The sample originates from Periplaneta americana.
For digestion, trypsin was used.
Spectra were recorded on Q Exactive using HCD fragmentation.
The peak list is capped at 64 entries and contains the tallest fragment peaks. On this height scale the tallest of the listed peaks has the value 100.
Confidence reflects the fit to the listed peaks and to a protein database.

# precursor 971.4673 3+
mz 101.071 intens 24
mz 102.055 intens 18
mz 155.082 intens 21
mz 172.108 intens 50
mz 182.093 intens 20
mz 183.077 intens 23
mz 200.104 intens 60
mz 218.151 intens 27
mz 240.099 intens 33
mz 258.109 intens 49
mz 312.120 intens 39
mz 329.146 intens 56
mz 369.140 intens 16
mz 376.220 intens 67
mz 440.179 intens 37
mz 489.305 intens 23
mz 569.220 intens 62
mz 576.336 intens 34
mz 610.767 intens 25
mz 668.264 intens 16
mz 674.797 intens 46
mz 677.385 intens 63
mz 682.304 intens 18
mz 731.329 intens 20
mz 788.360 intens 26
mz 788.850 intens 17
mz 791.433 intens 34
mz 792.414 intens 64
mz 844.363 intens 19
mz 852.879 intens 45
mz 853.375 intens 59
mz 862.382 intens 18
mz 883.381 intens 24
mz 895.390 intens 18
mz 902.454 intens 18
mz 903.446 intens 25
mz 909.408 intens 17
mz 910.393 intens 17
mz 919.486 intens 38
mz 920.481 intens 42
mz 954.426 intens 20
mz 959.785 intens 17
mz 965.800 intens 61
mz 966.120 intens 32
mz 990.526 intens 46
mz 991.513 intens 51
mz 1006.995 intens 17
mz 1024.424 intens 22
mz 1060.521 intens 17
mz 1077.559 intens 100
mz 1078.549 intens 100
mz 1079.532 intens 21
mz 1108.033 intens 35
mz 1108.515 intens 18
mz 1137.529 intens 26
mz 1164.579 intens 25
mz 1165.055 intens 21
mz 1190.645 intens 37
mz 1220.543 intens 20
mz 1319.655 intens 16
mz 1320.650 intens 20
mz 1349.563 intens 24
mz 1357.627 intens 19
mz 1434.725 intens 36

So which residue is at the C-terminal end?
Lysine, K.

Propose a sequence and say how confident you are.
1) QAEQELSDAHEQLNELSAQNTSISAAK (prob. 99%)

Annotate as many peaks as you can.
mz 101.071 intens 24 [a1]
mz 102.055 intens 18 [imm. E]
mz 155.082 intens 21 [?]
mz 172.108 intens 50 [a2]
mz 182.093 intens 20 [b2-H2O]
mz 183.077 intens 23 [b2-NH3]
mz 200.104 intens 60 [b2]
mz 218.151 intens 27 [y2]
mz 240.099 intens 33 [internal EQ-H2O]
mz 258.109 intens 49 [internal EQ]
mz 312.120 intens 39 [b3-NH3]
mz 329.146 intens 56 [b3]
mz 369.140 intens 16 [?]
mz 376.220 intens 67 [y4]
mz 440.179 intens 37 [b4-NH3]
mz 489.305 intens 23 [y5]
mz 569.220 intens 62 [b5-NH3]
mz 576.336 intens 34 [y6]
mz 610.767 intens 25 [b11-H2O++]
mz 668.264 intens 16 [?]
mz 674.797 intens 46 [b12-H2O++]
mz 677.385 intens 63 [y7]
mz 682.304 intens 18 [b6-NH3]
mz 731.329 intens 20 [b13-H2O++]
mz 788.360 intens 26 [b14-H2O++]
mz 788.850 intens 17 [b14-NH3++]
mz 791.433 intens 34 [y8]
mz 792.414 intens 64 [?]
mz 844.363 intens 19 [?]
mz 852.879 intens 45 [b15-H2O++]
mz 853.375 intens 59 [b15-NH3++]
mz 862.382 intens 18 [?]
mz 883.381 intens 24 [b8-H2O]
mz 895.390 intens 18 [?]
mz 902.454 intens 18 [y17++]
mz 903.446 intens 25 [?]
mz 909.408 intens 17 [?]
mz 910.393 intens 17 [?]
mz 919.486 intens 38 [y9]
mz 920.481 intens 42 [?]
mz 954.426 intens 20 [b9-H2O]
mz 959.785 intens 17 [?]
mz 965.800 intens 61 [p-NH3+++]
mz 966.120 intens 32 [?]
mz 990.526 intens 46 [y10]
mz 991.513 intens 51 [?]
mz 1006.995 intens 17 [?]
mz 1024.424 intens 22 [?]
mz 1060.521 intens 17 [y11-NH3]
mz 1077.559 intens 100 [y11]
mz 1078.549 intens 100 [?]
mz 1079.532 intens 21 [?]
mz 1108.033 intens 35 [?]
mz 1108.515 intens 18 [?]
mz 1137.529 intens 26 [?]
mz 1164.579 intens 25 [?]
mz 1165.055 intens 21 [?]
mz 1190.645 intens 37 [y12]
mz 1220.543 intens 20 [?]
mz 1319.655 intens 16 [?]
mz 1320.650 intens 20 [?]
mz 1349.563 intens 24 [b12-NH3]
mz 1357.627 intens 19 [?]
mz 1434.725 intens 36 [?]

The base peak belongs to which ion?
The peak at m/z 1077.559 comes from y11, that is, the last 11 residues (SAQNTSISAAK), charge 1+.